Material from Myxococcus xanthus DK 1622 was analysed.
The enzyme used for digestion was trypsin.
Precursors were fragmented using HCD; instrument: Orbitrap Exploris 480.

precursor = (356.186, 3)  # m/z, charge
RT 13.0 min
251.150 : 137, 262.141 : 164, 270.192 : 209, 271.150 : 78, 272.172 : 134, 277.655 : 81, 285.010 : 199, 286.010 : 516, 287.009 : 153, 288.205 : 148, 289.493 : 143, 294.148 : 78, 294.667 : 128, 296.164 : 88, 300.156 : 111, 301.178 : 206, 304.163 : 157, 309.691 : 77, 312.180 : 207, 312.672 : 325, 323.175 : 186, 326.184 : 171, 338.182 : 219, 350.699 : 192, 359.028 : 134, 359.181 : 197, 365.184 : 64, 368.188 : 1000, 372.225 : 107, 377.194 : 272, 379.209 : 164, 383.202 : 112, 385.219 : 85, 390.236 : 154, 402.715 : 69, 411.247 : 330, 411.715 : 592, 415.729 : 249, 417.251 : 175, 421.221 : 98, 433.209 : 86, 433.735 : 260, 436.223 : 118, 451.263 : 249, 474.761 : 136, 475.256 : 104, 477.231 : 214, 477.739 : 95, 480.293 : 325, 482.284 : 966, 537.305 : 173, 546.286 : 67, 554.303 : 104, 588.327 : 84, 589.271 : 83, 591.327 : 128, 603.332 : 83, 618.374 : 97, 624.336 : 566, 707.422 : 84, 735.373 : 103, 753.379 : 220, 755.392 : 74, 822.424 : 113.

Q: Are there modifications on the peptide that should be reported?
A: Nope.

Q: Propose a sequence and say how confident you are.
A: LMGGGPHELR
Confidence: almost certain, 98%

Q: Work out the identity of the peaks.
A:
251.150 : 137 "n/a", 262.141 : 164 "n/a", 270.192 : 209 "y2-H2O", 271.150 : 78 "n/a", 272.172 : 134 "n/a", 277.655 : 81 "y4^2", 285.010 : 199 "n/a", 286.010 : 516 "n/a", 287.009 : 153 "n/a", 288.205 : 148 "y2", 289.493 : 143 "n/a", 294.148 : 78 "n/a", 294.667 : 128 "n/a", 296.164 : 88 "n/a", 300.156 : 111 "n/a", 301.178 : 206 "n/a", 304.163 : 157 "n/a", 309.691 : 77 "n/a", 312.180 : 207 "n/a", 312.672 : 325 "n/a", 323.175 : 186 "n/a", 326.184 : 171 "y5^2", 338.182 : 219 "n/a", 350.699 : 192 "n/a", 359.028 : 134 "n/a", 359.181 : 197 "b4", 365.184 : 64 "n/a", 368.188 : 1000 "n/a", 372.225 : 107 "n/a", 377.194 : 272 "n/a", 379.209 : 164 "n/a", 383.202 : 112 "y7^2", 385.219 : 85 "n/a", 390.236 : 154 "n/a", 402.715 : 69 "y8-H2O^2", 411.247 : 330 "n/a", 411.715 : 592 "y8^2", 415.729 : 249 "n/a", 417.251 : 175 "y3", 421.221 : 98 "n/a", 433.209 : 86 "n/a", 433.735 : 260 "n/a", 436.223 : 118 "n/a", 451.263 : 249 "n/a", 474.761 : 136 "n/a", 475.256 : 104 "n/a", 477.231 : 214 "y9^2", 477.739 : 95 "n/a", 480.293 : 325 "n/a", 482.284 : 966 "n/a", 537.305 : 173 "n/a", 546.286 : 67 "n/a", 554.303 : 104 "y4", 588.327 : 84 "n/a", 589.271 : 83 "n/a", 591.327 : 128 "n/a", 603.332 : 83 "n/a", 618.374 : 97 "n/a", 624.336 : 566 "n/a", 707.422 : 84 "n/a", 735.373 : 103 "n/a", 753.379 : 220 "n/a", 755.392 : 74 "n/a", 822.424 : 113 "y8".
Probable co-eluting peptide: EALESFKDK (3+), giving y2 at 262.141, y3 at 390.236, y4 at 537.305, y5 at 624.336, y6 at 753.379